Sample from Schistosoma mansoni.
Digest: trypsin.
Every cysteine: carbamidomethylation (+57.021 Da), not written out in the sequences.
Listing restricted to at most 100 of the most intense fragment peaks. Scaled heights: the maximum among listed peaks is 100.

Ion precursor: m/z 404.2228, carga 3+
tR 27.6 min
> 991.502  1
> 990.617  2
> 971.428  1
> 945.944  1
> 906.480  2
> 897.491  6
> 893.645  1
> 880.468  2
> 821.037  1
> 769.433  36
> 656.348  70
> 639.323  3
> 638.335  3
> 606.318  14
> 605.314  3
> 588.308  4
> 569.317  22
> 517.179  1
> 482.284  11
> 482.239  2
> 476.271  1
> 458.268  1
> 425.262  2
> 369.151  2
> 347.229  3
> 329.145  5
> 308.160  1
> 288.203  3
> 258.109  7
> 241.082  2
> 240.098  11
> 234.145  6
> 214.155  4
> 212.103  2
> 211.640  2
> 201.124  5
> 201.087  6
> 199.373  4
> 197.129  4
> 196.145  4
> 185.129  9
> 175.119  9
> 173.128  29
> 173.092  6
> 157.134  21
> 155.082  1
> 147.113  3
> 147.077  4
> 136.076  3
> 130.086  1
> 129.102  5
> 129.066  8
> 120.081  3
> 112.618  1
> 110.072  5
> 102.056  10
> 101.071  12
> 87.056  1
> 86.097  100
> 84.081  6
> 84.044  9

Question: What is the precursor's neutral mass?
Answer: Computed: 1209.647 Da. Method: (m/z − 1.00728) × 3.

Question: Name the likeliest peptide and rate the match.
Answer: LAEQISSGHIR (prob. 99%)

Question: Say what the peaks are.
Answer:
E-H2O immonium: 84.044
L/I immonium: 86.097
Q immonium: 101.071
E immonium: 102.056
H immonium: 110.072
a2+: 157.134
internal AE-CO: 173.092
internal IS-CO: 173.128
y1+: 175.119
b2+: 185.129
internal AE: 201.087
internal IS: 201.124
internal EQ-H2O: 240.098
internal EQ: 258.109
y2+: 288.203
internal AEQ: 329.145
internal SSGH: 369.151
y3+: 425.262
y4+: 482.284
y5+: 569.317
y6-H2O+: 638.335
y6-NH3+: 639.323
y6+: 656.348
y7+: 769.433
y8-NH3+: 880.468
y8+: 897.491

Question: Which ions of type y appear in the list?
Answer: y1, y2, y3, y4, y5, y6, y7 and y8.